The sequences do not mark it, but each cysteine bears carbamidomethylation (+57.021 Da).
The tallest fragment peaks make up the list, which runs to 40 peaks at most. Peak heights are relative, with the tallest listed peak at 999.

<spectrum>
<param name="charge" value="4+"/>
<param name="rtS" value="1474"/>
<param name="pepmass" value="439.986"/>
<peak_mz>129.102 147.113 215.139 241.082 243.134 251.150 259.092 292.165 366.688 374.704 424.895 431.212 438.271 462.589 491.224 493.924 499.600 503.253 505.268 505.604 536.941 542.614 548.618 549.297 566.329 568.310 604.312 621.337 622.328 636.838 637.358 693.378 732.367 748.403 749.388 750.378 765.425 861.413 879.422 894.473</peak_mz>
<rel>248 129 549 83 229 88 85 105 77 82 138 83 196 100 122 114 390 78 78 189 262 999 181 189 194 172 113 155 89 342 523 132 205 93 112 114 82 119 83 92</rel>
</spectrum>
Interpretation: LEEIHLQEQAQYKK (99%)
Calculated monoisotopic mass: 1755.9155 Da
Share of listed intensity explained: 56%
Bonds covered: 10 of 13
Measured neutral mass: 1755.915 Da
Interpreted peaks:
y1 147.113
y3 438.271
y4 566.329
y6 765.425
y7 894.473
y9++ 568.310
y10++ 636.838
y10+++ 424.895
y11++ 693.378
y11+++ 462.589
y12+++ 505.604
y13+++ 548.618
b2 243.134
y1-H2O 129.102
y4-NH3 549.297
y6-NH3 748.403
y6-NH3++ 374.704
y8-NH3++ 503.253
y12-NH3++ 749.388
b5-H2O 604.312
a2 215.139
EE-H2O internal 241.082
IH internal 251.150
EE internal 259.092
YK internal 292.165
QAQY internal 491.224

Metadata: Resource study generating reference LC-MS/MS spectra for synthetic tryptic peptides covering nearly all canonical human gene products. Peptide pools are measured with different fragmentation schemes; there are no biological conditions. Sample conditions: run type: standard. Fragmentation method: HCD. The peptides are synthetic standards.